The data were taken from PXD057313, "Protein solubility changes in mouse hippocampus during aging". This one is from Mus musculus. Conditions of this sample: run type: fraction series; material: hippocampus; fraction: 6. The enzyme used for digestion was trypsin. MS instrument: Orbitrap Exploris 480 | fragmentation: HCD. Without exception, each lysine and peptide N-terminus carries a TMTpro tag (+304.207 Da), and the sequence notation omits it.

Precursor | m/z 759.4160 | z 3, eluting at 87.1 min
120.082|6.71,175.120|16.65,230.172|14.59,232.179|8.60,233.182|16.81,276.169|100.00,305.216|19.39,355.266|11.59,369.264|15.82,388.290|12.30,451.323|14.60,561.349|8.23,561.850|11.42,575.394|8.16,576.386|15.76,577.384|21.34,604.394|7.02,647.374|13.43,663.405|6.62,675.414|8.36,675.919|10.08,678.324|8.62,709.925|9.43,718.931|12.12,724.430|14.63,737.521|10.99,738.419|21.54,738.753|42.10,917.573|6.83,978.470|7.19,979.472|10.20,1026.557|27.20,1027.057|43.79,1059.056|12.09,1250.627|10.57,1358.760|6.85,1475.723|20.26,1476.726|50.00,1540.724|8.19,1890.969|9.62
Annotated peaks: {"120.082": "imm(F)", "175.120": "y1", "276.169": "y2", "305.216": "tag ion", "369.264": "b1²⁺", "561.349": "b5²⁺", "561.850": "b5²⁺ isotope", "678.324": "y6-CH4SO", "737.521": "b1", "978.470": "y9-CH4SO", "1475.723": "y14-CH4SO"}
Top hit: KPEGTINSVGFM(ox)DTR (probable)
Formula: C86[13C]14H164N22[15N]4O31S; Calculated mass: 2275.2128 Da; Explained intensity: 33%; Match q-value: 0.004; Source protein: Signal-induced proliferation-associated 1-like protein 1 (Sipa1l1, Q8C0T5); Residues: 1468-1482; Protein's organism: Mus musculus; Order taken from the database: P2-T5, I6-D13